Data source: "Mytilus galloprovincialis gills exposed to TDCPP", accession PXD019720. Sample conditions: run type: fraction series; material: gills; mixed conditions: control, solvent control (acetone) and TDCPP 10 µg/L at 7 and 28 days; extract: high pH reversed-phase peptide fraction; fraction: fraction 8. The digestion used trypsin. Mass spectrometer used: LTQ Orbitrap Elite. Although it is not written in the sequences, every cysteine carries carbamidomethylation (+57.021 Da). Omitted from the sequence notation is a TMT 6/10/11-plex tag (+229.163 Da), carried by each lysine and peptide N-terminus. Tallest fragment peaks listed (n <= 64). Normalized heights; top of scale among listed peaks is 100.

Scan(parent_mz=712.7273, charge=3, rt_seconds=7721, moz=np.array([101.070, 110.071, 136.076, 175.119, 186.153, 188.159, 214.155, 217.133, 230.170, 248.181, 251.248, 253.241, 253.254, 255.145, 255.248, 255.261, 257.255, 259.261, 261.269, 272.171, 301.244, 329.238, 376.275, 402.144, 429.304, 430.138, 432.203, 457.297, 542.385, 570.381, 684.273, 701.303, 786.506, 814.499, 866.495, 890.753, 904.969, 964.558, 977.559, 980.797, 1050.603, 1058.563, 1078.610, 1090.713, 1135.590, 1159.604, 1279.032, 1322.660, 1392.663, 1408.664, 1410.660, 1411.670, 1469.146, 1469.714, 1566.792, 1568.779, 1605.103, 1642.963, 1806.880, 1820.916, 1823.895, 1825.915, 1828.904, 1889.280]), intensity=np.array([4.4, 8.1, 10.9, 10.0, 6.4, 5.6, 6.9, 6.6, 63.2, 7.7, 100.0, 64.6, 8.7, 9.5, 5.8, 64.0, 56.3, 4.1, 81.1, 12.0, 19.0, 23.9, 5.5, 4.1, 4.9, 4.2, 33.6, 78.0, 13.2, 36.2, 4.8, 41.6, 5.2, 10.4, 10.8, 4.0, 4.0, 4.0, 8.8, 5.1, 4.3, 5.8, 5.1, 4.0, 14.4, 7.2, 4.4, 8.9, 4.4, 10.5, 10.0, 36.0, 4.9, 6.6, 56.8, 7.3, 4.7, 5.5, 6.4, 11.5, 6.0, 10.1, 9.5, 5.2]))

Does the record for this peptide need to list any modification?
No modification to report.

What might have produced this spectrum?
VQLPFYTKPGDCPR (99%)

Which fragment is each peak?
101.070 = Imm-Q, 136.076 = Imm-Y, 175.119 = y1, 230.170 = whole tag, 255.145 = y2-NH3, 272.171 = y2, 301.244 = a1, 329.238 = b1, 429.304 = a2, 430.138 = internal-PGDC, 432.203 = y3, 457.297 = b2, 542.385 = a3, 570.381 = b3, 684.273 = y6-NH3, 701.303 = y6, 786.506 = a5, 814.499 = b5, 866.495 = internal-PFYTK, 977.559 = b6, 1058.563 = y7, 1078.610 = b7, 1159.604 = y8, 1322.660 = y9, 1566.792 = y11

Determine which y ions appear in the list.
y1, y2, y3, y6, y7, y8, y9 and y11.

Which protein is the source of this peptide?
Dynein heavy chain, axonemal (MGAL_10B021049, A0A8B6GFB5), residues 121 to 134; it is shared, with other genes numbering 1.

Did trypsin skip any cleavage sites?
No, none.